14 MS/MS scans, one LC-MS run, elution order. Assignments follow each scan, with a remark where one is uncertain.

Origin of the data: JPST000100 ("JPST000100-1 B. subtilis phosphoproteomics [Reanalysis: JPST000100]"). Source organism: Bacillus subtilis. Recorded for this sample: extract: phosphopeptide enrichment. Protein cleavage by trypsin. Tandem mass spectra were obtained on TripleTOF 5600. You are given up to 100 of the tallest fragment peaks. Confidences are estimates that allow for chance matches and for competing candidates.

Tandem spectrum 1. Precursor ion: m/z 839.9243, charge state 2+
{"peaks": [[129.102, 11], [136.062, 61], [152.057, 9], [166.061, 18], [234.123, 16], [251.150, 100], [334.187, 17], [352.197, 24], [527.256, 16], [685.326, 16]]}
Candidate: LHTVSDEVLSAHEGGK (prob. 90%)
What each peak is: [(129.102, "y1-H2O"), (251.150, "b2"), (334.187, "b3-H2O"), (352.197, "b3"), (527.256, "y5"), (685.326, "y7")]

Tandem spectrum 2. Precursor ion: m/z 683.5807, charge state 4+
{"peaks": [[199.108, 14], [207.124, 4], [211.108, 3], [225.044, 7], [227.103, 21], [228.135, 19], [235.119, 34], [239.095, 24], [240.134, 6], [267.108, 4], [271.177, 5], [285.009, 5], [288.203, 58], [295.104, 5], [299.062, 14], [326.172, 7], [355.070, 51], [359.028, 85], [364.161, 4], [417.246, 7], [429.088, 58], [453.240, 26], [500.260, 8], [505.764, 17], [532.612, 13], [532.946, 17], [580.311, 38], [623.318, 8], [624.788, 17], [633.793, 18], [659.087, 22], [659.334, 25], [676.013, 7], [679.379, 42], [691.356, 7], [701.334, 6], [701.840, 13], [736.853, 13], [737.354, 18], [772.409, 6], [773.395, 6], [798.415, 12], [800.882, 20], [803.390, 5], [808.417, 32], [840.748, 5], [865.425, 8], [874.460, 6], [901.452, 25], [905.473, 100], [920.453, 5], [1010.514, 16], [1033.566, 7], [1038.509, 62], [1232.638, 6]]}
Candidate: LNVYRGS[Phospho]EHPHEAQKPEVYELR (prob. 99%)
What each peak is: [(199.108, "internal PE-CO"), (207.124, "internal HP-CO"), (211.108, "b2-NH3"), (227.103, "internal PE"), (228.135, "b2"), (235.119, "internal HP"), (267.108, "internal EH"), (271.177, "y2-NH3"), (288.203, "y2"), (326.172, "internal PEV"), (364.161, "internal EHP"), (417.246, "y3"), (453.240, "y7++"), (500.260, "y12+++"), (532.612, "y13+++"), (532.946, "y13+++ isotope"), (580.311, "y4"), (659.087, "p-H3PO4++++"), (659.334, "p-H3PO4++++ isotope"), (679.379, "y5"), (691.356, "internal PHEAQK"), (701.334, "b12-H3PO4++"), (736.853, "b13-H3PO4++"), (737.354, "b13-H3PO4++ isotope"), (772.409, "b7-H3PO4"), (798.415, "y13++"), (800.882, "b14-H3PO4++"), (808.417, "y6"), (901.452, "b8-H3PO4"), (905.473, "y7"), (1033.566, "y8"), (1038.509, "b9-H3PO4")]

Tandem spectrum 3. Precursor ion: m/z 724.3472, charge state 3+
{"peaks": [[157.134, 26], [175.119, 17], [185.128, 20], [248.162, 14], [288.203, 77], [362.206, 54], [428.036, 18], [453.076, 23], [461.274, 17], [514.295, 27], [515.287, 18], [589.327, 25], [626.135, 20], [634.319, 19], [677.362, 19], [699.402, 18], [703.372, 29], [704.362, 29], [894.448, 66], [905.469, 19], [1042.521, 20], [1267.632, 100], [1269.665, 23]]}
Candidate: LATSGVS[Phospho]AHPQHEVYPEIR (prob. 60%); or LATS[Phospho]GVSAHPQHEVYPEIR (prob. 35%)
The site of the modification is ambiguous.
What each peak is, taking the likeliest candidate: [(157.134, "a2"), (175.119, "y1"), (185.128, "b2"), (288.203, "y2"), (514.295, "y4"), (634.319, "y10++"), (677.362, "y5"), (894.448, "y16-H3PO4++"), (905.469, "y7"), (1042.521, "y8"), (1267.632, "y10")]

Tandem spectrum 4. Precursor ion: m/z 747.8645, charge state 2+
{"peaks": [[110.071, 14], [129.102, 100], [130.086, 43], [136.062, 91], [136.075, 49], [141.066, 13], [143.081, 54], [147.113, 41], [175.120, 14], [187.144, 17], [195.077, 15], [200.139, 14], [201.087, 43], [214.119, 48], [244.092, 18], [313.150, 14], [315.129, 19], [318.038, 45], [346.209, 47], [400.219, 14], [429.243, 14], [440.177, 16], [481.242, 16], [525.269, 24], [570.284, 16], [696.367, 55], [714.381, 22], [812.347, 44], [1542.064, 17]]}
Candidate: AAAENIIPTST[Phospho]GAAK (prob. 40%); or AAAENIIPTS[Phospho]TGAAK (prob. 30%); or AAAENIIPT[Phospho]STGAAK (prob. 30%)
The site of the modification is ambiguous.
What each peak is, taking the likeliest candidate: [(129.102, "y1-H2O"), (130.086, "y1-NH3"), (143.081, "b2"), (147.113, "y1"), (200.139, "y2-H2O"), (214.119, "b3"), (315.129, "internal AEN"), (346.209, "y4"), (429.243, "y5-H3PO4"), (440.177, "b5-NH3"), (570.284, "b6"), (714.381, "y8-H3PO4"), (812.347, "y8")]

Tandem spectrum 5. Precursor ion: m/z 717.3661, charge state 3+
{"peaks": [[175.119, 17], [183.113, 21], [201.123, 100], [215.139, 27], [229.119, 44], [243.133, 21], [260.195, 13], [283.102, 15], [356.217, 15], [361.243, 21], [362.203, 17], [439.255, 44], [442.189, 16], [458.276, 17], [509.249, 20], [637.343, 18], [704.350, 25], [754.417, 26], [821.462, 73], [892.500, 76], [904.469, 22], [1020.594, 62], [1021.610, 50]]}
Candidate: VENGNEATESVKAAIKNGYR (prob. 90%)
What each peak is: [(175.119, "y1"), (201.123, "a2"), (229.119, "b2"), (509.249, "y4"), (637.343, "y5"), (754.417, "y14++"), (821.462, "y7"), (892.500, "y8"), (904.469, "y17++"), (1020.594, "y9")]

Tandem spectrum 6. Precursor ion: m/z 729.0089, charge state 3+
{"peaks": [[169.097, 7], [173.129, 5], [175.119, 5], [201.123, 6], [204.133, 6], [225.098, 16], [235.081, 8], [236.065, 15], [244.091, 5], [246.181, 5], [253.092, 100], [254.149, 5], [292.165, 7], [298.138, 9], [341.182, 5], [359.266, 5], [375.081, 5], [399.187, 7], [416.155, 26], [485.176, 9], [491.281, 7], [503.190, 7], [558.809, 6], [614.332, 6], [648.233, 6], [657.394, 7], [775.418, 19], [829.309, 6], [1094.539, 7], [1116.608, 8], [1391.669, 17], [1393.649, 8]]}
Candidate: DHYSYKPAETSMSAEELVK (prob. 90%)
What each peak is: [(169.097, "internal PA"), (225.098, "a2"), (235.081, "b2-H2O"), (246.181, "y2"), (253.092, "b2"), (292.165, "internal YK"), (298.138, "internal PAE"), (359.266, "y3"), (399.187, "internal PAET"), (416.155, "b3"), (485.176, "b4-H2O"), (503.190, "b4"), (648.233, "b5-H2O"), (775.418, "y7"), (1094.539, "y10"), (1391.669, "y13")]

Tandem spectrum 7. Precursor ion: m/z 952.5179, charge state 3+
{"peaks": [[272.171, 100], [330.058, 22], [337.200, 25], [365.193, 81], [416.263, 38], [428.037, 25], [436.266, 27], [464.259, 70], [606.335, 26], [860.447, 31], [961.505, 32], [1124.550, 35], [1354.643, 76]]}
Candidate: VAGHVLQIGAVKAEKTEYTSIEDLQR (prob. 90%)
What each peak is: [(337.200, "a4"), (365.193, "b4"), (416.263, "y3"), (436.266, "a5"), (464.259, "b5"), (860.447, "y7"), (961.505, "y8"), (1124.550, "y9"), (1354.643, "y11")]

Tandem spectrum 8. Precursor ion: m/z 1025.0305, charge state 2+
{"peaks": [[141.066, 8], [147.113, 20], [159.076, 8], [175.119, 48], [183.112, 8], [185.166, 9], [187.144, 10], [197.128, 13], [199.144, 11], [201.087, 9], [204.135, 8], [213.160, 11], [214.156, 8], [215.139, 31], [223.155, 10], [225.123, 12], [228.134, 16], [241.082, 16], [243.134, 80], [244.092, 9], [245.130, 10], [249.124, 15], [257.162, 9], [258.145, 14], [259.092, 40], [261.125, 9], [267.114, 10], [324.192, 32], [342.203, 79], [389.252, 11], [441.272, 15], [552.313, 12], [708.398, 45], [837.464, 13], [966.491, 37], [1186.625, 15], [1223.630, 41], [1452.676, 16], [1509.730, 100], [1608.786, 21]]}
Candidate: ELVVVGGGDSAVEEGVYLTR (prob. 99%)
What each peak is: [(141.066, "internal SA-H2O"), (159.076, "internal SA"), (175.119, "y1"), (185.166, "internal LV-CO"), (199.144, "internal VV"), (213.160, "internal LV"), (215.139, "a2"), (225.123, "b2-H2O"), (241.082, "internal EE-H2O"), (243.134, "b2"), (258.145, "internal SAV"), (259.092, "internal EE"), (324.192, "b3-H2O"), (342.203, "b3"), (389.252, "y3"), (441.272, "b4"), (552.313, "y4"), (708.398, "y6"), (966.491, "y8"), (1223.630, "y11"), (1509.730, "y15"), (1608.786, "y16")]

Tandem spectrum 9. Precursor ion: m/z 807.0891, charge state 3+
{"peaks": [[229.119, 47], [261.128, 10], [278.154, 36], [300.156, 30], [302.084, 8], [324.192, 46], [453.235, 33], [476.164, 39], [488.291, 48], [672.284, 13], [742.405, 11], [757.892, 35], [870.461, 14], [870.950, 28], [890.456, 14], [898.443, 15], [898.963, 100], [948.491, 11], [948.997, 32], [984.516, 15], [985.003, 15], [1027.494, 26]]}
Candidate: [Gln->pyro-Glu]-QIVEAVGGAENIAAATHC[Carbamidomethyl]VTRLR (prob. 60%)
What each peak is: [(300.156, "internal VEA"), (324.192, "b3"), (453.235, "b4"), (870.461, "y16++"), (890.456, "y17-NH3++"), (898.963, "y17++"), (948.491, "y18++")]

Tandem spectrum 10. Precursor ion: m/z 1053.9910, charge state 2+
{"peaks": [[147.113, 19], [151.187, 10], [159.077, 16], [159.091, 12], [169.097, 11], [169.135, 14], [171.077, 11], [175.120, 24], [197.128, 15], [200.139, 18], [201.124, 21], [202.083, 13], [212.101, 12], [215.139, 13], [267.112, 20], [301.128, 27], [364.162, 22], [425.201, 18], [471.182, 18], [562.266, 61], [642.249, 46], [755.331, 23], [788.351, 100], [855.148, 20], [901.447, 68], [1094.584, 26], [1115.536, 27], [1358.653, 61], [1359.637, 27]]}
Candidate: TGAGSDFLGWVDLPEHYDK (prob. 90%)
What each peak is: [(147.113, "y1"), (159.077, "b2"), (159.091, "imm(W)"), (212.101, "b3-H2O"), (301.128, "internal HY"), (364.162, "internal PEH"), (425.201, "y3"), (471.182, "b6-H2O"), (562.266, "y4"), (788.351, "y6"), (901.447, "y7"), (1115.536, "y9"), (1358.653, "y11")]

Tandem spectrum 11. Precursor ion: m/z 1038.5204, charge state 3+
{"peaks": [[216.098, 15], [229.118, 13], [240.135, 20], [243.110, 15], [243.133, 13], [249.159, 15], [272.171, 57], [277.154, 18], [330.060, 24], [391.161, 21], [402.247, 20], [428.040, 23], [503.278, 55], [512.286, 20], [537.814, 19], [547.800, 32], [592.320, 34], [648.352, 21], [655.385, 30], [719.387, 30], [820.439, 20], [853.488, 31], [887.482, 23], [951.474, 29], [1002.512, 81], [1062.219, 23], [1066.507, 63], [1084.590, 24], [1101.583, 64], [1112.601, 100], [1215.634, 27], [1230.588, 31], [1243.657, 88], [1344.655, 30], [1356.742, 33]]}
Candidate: RLVEVQQTSAMLTTFNEVDMTAVM[Oxidation]NLR (prob. 90%)
What each peak is: [(229.118, "internal VE"), (391.161, "internal FNE"), (402.247, "y3"), (512.286, "b9-H2O++"), (547.800, "b10-H2O++"), (648.352, "y5"), (719.387, "y6"), (820.439, "y7"), (853.488, "b7"), (887.482, "y8-CH4SO"), (951.474, "y8"), (1002.512, "y9-CH4SO"), (1066.507, "y9"), (1101.583, "y10-CH4SO"), (1112.601, "b10"), (1243.657, "b11"), (1344.655, "y12-CH4SO"), (1356.742, "b12")]

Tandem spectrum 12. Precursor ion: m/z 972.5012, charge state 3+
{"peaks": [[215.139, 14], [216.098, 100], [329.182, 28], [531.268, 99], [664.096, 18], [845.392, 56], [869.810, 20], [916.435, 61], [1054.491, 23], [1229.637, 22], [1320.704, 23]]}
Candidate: SQLMGIITRLQSLQETAEAANEPMQR (prob. 60%)
What each peak is: [(215.139, "internal IT"), (216.098, "b2"), (329.182, "b3"), (531.268, "y4"), (845.392, "y7"), (916.435, "y8")]

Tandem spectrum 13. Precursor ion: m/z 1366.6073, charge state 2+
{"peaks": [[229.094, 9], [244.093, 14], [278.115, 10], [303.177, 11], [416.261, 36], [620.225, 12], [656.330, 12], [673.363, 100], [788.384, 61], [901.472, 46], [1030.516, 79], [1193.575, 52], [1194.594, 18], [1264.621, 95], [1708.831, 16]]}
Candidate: DFNNEQNYSDQIAYEIDQEIQR (prob. 90%)
What each peak is: [(229.094, "internal NN"), (244.093, "internal NE"), (278.115, "internal NY"), (303.177, "y2"), (416.261, "y3"), (620.225, "b5"), (656.330, "y5-NH3"), (673.363, "y5"), (788.384, "y6"), (901.472, "y7"), (1030.516, "y8"), (1193.575, "y9"), (1264.621, "y10")]

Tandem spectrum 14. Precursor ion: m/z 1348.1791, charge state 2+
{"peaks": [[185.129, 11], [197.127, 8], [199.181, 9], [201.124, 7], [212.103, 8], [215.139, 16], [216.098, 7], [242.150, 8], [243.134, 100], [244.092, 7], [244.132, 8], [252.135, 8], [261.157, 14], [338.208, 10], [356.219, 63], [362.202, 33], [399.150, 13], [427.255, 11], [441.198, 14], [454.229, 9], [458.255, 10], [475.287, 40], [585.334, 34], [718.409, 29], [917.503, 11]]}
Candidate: IELIASENFVSEAVM[Oxidation]EAQGSVLTNK (prob. 90%)
What each peak is: [(185.129, "internal IA"), (215.139, "a2"), (216.098, "internal TN"), (243.134, "b2"), (244.092, "internal EN"), (244.132, "y2-NH3"), (261.157, "y2"), (338.208, "b3-H2O"), (356.219, "b3"), (362.202, "y3"), (427.255, "internal ELIA"), (458.255, "y4-NH3"), (475.287, "y4"), (718.409, "y7"), (917.503, "y9")]